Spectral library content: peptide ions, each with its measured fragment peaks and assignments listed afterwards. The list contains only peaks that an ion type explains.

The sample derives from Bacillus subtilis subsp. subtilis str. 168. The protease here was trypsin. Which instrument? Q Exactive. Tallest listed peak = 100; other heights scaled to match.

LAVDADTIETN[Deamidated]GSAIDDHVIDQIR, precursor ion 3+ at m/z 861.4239
157.1337[38.4%] [a2]
175.1193[26.2%] [y1]
185.1286[100.0%] [b2]
187.1445[6.8%] [int. TI-CO]
201.1228[21.1%] [int. ID-CO]
215.1026[9.6%] [int. VD]
215.1387[12.2%] [int. TI]
216.0977[15.1%] [int. GSA]
229.1176[12.0%] [int. ID]
284.1959[11.0%] [b3]
286.1411[21.0%] [int. AVD]
300.1535[11.5%] [int. AID]
302.0979[6.9%] [int. DAD]
312.1562[13.5%] [int. DTI-H2O]
329.1817[6.2%] [int. GSAI]
330.1670[7.9%] [int. DTI]
357.1765[7.3%] [int. IDQ]
399.2257[16.3%] [b4]
401.1643[7.9%] [int. VDAD]
403.1454[13.0%] [int. DADT]
416.2619[30.7%] [y3]
531.2878[32.9%] [y4]
644.3732[31.2%] [y5]
668.3211[8.4%] [b7-H2O]
691.3560[8.6%] [y12^2+]
743.4371[14.7%] [y6]
880.5013[15.8%] [y7]
995.5238[12.4%] [y8]
999.4984[20.1%] [y18^2+]
1110.5544[26.2%] [y9]
1190.5613[6.2%] [y22-H2O^2+]
1199.5740[6.7%] [y22^2+]
1294.6763[6.5%] [y11]
1381.7072[6.1%] [y12]
1438.7297[40.4%] [y13]
1553.7579[76.1%] [y14]
1654.8020[84.5%] [y15]
1765.8389[39.5%] [y16-H2O]
1783.8473[78.3%] [y16]
1896.9285[35.1%] [y17]
2113.0037[26.4%] [y19]
2281.0640[11.7%] [y21-H2O]
2299.0542[20.6%] [y21]
Confidence in the match: confident